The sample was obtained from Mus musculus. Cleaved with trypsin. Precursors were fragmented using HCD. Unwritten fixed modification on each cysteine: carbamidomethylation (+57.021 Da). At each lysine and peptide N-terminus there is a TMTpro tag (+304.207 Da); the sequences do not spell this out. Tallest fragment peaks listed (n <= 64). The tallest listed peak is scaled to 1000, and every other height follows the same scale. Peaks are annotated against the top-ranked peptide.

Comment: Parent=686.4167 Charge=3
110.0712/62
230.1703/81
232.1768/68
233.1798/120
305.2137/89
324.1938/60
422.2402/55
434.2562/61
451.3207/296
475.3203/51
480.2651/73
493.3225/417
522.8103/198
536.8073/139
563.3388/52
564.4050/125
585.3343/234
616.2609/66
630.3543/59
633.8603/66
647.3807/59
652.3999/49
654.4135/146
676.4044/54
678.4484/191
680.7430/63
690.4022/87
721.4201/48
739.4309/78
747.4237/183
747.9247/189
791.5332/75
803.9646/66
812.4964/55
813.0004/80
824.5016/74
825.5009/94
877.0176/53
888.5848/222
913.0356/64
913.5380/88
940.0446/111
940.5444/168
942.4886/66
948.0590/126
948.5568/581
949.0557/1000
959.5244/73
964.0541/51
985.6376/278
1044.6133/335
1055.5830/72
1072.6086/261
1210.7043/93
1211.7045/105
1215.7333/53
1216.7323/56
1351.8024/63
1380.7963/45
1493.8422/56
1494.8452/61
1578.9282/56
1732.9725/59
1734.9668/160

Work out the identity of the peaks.
305.2137  cleaved tag
324.1938  b3^2
422.2402  int PPLN
434.2562  b1
451.3207  y1
480.2651  b7^2
493.3225  y6^2
536.8073  b8^2
564.4050  y2
585.3343  b9^2
630.3543  b3-NH3
633.8603  b10^2
647.3807  b3
678.4484  y3
680.7430  p-NH3^3
690.4022  b11^2
747.4237  b12^2
747.9247  b12^2+i
791.5332  y4
803.9646  b13^2
812.4964  y13^2
813.0004  y13^2+i
888.5848  y5
942.4886  b7-NH3
959.5244  b7
985.6376  y6
1044.6133  a8
1055.5830  b8-NH3
1072.6086  b8
1493.8422  b12
1494.8452  b12+i

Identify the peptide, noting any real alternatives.
EGRPGASLPPLNLK (prob. 99%)

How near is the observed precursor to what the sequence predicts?
Calculated m/z 686.4169 implies an error of -0.4 ppm.

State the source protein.
Pyruvate carboxylase, mitochondrial (Pc, Q05920), residues 975 to 988; the same sequence is also encoded elsewhere (other genes: 1).

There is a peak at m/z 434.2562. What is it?
The peak at m/z 434.2562 is assigned to b1, which represents the first residue (E), charge 1+.

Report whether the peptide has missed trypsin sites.
There are none.